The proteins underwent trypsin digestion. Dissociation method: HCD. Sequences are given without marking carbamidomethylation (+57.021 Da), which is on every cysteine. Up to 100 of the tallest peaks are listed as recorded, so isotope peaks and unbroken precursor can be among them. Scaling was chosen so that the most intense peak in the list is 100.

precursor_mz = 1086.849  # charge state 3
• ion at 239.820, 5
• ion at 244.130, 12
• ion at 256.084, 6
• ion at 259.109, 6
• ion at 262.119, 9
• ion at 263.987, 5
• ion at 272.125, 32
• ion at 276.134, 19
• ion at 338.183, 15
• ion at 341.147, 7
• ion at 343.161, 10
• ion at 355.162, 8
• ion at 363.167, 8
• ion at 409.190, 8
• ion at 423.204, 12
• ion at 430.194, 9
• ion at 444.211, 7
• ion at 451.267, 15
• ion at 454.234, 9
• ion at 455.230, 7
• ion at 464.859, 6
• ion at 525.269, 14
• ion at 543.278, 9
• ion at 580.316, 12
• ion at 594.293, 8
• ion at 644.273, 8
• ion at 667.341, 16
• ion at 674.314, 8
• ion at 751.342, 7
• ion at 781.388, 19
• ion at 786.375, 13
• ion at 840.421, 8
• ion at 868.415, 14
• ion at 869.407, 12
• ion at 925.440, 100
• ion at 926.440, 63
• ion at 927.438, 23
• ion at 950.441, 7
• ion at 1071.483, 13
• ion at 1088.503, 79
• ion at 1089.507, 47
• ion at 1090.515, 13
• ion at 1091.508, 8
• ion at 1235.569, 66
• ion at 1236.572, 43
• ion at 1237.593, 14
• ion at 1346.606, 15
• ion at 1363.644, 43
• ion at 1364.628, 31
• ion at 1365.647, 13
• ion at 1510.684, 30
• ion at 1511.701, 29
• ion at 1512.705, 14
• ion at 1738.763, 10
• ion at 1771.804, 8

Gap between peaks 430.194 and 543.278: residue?
The residue mass of leucine or isoleucine (L/I) is 113.084, which matches the gap of 113.084.

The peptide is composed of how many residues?
29 residues in total.

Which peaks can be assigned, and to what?
244.13 a3+, 262.12 NF internal, 272.13 b3+, 276.13 FQ internal, 338.18 y2+, 343.16 b4+, 363.17 TNF internal, 409.19 NFF internal, 423.20 FFQ internal, 430.19 b5+, 444.21 SLNE internal, 451.27 y3+, 525.27 b6-H2O+, 543.28 b6+, 580.32 y4+, 667.34 y5+, 781.39 y6+, 868.42 y7+, 925.44 y8+, 926.44 y8+ iso1, 927.44 y8+ iso2, 1071.48 y9-NH3+, 1088.50 y9+, 1089.51 y9+ iso1, 1090.52 y9+ iso2, 1235.57 y10+, 1236.57 y10+ iso1, 1346.61 y11-NH3+, 1510.68 y12+, 1771.80 y14+

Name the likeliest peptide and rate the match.
DGVASLNEGTLESLTNFFQFYGSNSELYR
Chance of being right: 99%

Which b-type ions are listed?
b3, b4, b5 and b6.

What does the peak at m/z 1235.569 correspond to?
It is y10+ at m/z 1235.569: the last 10 residues (FYGSNSELYR), charge 1+.

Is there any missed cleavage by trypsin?
Missed sites: 0.

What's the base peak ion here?
m/z 925.440, ion y8+, the last 8 residues (GSNSELYR), charge 1+.